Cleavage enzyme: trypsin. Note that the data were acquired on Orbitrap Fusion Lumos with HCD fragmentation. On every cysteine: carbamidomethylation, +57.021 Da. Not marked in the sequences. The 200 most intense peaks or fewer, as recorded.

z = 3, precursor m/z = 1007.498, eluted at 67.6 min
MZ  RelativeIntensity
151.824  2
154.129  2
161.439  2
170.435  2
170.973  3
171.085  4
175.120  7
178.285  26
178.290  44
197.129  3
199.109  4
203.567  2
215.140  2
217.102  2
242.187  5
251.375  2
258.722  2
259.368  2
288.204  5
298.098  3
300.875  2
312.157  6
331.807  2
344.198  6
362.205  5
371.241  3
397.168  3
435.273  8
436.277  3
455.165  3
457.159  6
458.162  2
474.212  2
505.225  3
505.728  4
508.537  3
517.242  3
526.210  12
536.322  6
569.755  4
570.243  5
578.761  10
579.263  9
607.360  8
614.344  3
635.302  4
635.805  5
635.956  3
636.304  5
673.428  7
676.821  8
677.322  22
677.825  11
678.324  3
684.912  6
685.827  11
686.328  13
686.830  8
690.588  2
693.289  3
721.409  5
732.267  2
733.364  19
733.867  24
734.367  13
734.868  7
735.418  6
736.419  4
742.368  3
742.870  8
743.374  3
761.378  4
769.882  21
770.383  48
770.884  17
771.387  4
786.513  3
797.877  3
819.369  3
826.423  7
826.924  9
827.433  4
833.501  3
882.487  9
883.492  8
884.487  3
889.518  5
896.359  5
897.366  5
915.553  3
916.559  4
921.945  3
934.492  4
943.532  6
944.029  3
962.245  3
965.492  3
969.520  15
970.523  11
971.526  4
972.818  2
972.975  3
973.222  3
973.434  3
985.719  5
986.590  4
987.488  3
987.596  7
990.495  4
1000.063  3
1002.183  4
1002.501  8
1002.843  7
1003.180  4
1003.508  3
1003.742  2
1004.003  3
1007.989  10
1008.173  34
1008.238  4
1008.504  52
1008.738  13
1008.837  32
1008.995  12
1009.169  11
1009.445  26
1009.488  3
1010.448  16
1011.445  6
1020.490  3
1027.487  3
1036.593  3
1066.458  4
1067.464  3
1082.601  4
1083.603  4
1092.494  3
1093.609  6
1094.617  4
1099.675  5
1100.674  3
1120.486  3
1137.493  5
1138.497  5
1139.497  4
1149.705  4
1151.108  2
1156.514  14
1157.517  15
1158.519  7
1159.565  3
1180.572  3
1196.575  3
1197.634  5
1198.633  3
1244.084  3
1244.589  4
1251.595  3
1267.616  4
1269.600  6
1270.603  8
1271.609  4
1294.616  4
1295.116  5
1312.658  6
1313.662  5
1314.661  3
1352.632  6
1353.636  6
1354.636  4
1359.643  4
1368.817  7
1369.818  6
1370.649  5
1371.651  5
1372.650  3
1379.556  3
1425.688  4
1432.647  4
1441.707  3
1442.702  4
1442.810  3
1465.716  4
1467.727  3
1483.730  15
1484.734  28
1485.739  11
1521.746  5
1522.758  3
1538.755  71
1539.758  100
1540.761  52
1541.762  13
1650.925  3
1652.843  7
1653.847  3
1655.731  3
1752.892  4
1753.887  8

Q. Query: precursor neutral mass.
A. 3019.472 Da, which is the difference m/z − 1.00728 multiplied by 3.

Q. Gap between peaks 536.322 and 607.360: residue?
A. A residue mass of 71.037, that of alanine (A), matches the observed gap of 71.038.

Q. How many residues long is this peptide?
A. 26 residues in total.

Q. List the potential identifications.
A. HCVEPTNGLFITLPEDDLSFQATFIR
Certainty: 0.90

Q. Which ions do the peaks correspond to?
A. y1 at 175.120 | y2 at 288.204 | b2 at 298.098 | b3 at 397.168 | y3 at 435.273 | y3 iso1 at 436.277 | int PEDD at 457.159 | int PEDD iso1 at 458.162 | b4 at 526.210 | y4 at 536.322 | b10-NH3++ at 569.755 | int PEDDL at 570.243 | y5 at 607.360 | b12-NH3++ at 676.821 | b13-NH3++ at 733.364 | b13-NH3++ iso1 at 733.867 | b13-NH3++ iso2 at 734.367 | b13-NH3++ iso3 at 734.868 | y6 at 735.418 | y6 iso1 at 736.419 | y13++ at 769.882 | y14++ at 826.423 | y14++ iso1 at 826.924 | y14++ iso2 at 827.433 | y7 at 882.487 | y7 iso1 at 883.492 | y7 iso2 at 884.487 | y8 at 969.520 | y8 iso1 at 970.523 | y8 iso2 at 971.526 | y9 at 1082.601 | y9 iso1 at 1083.603 | b10-NH3 at 1138.497 | b10-NH3 iso1 at 1139.497 | y10 at 1197.634 | y10 iso1 at 1198.633 | b11-NH3 at 1251.595 | y11 at 1312.658 | y11 iso1 at 1313.662 | y11 iso2 at 1314.661 | b12-NH3 at 1352.632 | b12-NH3 iso1 at 1353.636 | b12-NH3 iso2 at 1354.636 | y12 at 1441.707 | y12 iso1 at 1442.702 | b13-NH3 at 1465.716 | y13 at 1538.755 | y13 iso1 at 1539.758 | y13 iso2 at 1540.761 | y13 iso3 at 1541.762 | y15 at 1752.892 | y15 iso1 at 1753.887

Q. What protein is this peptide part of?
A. Anaerobic glycerol-3-phosphate dehydrogenase subunit A (glpA, P0A9C1), residues 84 to 109.

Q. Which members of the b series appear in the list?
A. b2, b3 and b4.